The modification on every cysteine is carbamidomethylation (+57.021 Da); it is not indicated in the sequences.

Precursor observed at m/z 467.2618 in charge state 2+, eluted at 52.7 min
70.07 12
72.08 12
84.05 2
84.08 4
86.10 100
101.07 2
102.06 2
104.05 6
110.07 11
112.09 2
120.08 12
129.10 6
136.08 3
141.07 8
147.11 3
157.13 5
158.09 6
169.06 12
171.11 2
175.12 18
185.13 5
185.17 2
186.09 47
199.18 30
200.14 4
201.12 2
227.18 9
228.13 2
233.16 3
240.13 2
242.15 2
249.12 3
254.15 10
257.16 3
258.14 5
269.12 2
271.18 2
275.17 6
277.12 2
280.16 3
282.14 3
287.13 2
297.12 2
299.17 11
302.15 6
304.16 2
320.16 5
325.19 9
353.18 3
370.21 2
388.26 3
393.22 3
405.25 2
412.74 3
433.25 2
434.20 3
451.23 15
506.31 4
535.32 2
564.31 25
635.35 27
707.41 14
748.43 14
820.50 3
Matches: {"ANLAIFER": 0.99}
Modifications: none
Calculated mass: 932.5080 Da
Matched intensity: 62%
Bonds covered: 6 of 7
Taxon: Myxococcus xanthus
Stretches of unproven order: A1-N2
Annotated peaks:
70.07 12 ?
72.08 12 ?
84.05 2 imm(E-H2O)
84.08 4 ?
86.10 100 imm(L/I)
101.07 2 ?
102.06 2 imm(E)
104.05 6 ?
110.07 11 ?
112.09 2 imm(R-NH3)
120.08 12 imm(F)
129.10 6 ?
136.08 3 ?
141.07 8 ?
147.11 3 ?
157.13 5 LA-CO internal
158.09 6 a2
169.06 12 b2-NH3
171.11 2 ?
175.12 18 y1
185.13 5 LA internal
185.17 2 ?
186.09 47 b2
199.18 30 ?
200.14 4 NL-CO internal
201.12 2 ?
227.18 9 ?
228.13 2 NL internal
233.16 3 ?
240.13 2 ?
242.15 2 ?
249.12 3 FE-CO internal
254.15 10 ?
257.16 3 ?
258.14 5 ?
269.12 2 ?
271.18 2 a3
275.17 6 ?
277.12 2 FE internal
280.16 3 ?
282.14 3 b3-NH3
287.13 2 y2-NH3
297.12 2 ?
299.17 11 b3
302.15 6 ?
304.16 2 y2
320.16 5 ?
325.19 9 ?
353.18 3 b4-NH3
370.21 2 b4
388.26 3 ?
393.22 3 ?
405.25 2 ?
412.74 3 ?
433.25 2 ?
434.20 3 y3-NH3
451.23 15 y3
506.31 4 ?
535.32 2 ?
564.31 25 y4
635.35 27 y5
707.41 14 ?
748.43 14 y6
820.50 3 ?
Another precursor seems to contribute: LLATFIQK, 2+, precursor 467.29. Ions: 147.11 -> y1, 227.18 -> b2, 275.17 -> y2, 388.26 -> y3, 535.32 -> y4, 707.41 -> y6, 820.50 -> y7

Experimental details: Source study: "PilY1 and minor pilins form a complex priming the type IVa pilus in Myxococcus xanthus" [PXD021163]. Species: Myxococcus xanthus DK 1622. The sample: strain: DK1622 derivative. Protease: trypsin. Instrument used: Q Exactive.